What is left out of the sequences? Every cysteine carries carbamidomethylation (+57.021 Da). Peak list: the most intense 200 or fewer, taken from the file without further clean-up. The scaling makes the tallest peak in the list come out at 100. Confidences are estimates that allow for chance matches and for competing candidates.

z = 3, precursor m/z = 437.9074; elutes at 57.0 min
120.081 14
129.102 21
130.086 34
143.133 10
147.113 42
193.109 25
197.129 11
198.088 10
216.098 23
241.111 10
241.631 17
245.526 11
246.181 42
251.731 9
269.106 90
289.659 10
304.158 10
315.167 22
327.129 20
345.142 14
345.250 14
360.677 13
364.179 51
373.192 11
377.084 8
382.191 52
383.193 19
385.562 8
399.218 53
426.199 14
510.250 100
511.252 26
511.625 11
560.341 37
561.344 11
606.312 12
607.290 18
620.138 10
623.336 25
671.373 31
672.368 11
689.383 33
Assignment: HMLQIENTVVK
Estimated confidence: secure, 99%
Mods: none
Precursor mass error: -1.0 ppm
Intensity explained: 74%
Bond coverage: 8 of 10
Neutral mass: 1310.700 Da
Ion assignments:
mz,ion
510.250,b_4
269.106,b_2
382.191,b_3
364.179,b_3-H2O
147.113,y_1
246.181,y_2
560.341,y_5
130.086,y_1-NH3
689.383,y_6
671.373,y_6-H2O
511.252,b_4 isotope
623.336,b_5
216.098,int. NT
315.167,int. NTV
129.102,y_1-H2O
327.129,int. ENT-H2O
383.193,b_3 isotope
345.250,y_3
345.142,int. ENT
606.312,b_5-NH3
373.192,int. MLQ
561.344,y_5 isotope
241.111,a_2
198.088,int. NT-H2O

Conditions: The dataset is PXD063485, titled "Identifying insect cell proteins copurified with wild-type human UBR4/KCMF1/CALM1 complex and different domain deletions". Derived from Trichoplusia ni. Conditions of this sample: strain: High Five cells; material: purified recombinant human UBR4/KCMF1/CALM1 complex with copurified insect proteins; extract: HisTrap affinity and size-exclusion purification. Enzyme: trypsin. Instrument: Orbitrap Exploris 480; fragmentation: HCD.